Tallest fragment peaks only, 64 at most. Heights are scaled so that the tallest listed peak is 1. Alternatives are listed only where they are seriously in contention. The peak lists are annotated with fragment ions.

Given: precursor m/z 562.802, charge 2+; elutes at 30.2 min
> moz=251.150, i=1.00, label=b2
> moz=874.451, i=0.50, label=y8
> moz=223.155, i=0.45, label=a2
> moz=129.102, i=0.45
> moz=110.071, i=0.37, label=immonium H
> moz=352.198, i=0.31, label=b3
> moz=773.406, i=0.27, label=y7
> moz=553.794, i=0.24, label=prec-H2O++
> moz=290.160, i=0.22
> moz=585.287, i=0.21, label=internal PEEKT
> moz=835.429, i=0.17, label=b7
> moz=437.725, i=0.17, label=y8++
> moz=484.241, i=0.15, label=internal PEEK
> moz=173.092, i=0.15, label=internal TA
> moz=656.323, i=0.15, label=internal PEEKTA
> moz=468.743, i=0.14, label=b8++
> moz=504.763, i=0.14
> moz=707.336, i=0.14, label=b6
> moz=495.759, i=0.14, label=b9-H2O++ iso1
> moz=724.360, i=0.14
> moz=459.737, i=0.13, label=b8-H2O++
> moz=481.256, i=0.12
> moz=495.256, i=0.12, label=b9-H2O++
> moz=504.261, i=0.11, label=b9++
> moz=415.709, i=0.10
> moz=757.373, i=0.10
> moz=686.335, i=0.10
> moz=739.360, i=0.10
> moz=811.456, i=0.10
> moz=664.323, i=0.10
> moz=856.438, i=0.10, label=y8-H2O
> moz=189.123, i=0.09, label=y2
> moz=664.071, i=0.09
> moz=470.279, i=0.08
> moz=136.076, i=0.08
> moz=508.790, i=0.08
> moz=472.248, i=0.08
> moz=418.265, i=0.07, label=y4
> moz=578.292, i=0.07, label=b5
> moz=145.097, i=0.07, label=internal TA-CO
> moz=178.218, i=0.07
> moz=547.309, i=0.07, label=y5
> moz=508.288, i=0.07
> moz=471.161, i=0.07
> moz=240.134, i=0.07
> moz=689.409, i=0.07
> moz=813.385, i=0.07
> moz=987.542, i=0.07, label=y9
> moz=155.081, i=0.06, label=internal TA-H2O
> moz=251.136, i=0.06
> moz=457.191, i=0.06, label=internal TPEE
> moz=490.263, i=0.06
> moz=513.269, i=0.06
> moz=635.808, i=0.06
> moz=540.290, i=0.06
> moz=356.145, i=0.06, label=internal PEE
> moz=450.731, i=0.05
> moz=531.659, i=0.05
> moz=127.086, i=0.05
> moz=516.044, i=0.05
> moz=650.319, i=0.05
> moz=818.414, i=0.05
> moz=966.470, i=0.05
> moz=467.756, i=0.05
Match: HLTPEEKTAV
Est. probability: 0.99
Theoretical neutral mass: 1123.5873 Da; Matched intensity: 64%; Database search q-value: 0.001; Protein: Hemoglobin subunit delta (HBD, P02042); Position in protein: 3-12

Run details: Source organism: Homo sapiens. The sample: extract: HLA-I bound peptides (immunoprecipitation). No protease step here; the peptides were measured undigested. Spectra from Orbitrap Fusion Lumos, fragmentation method HCD.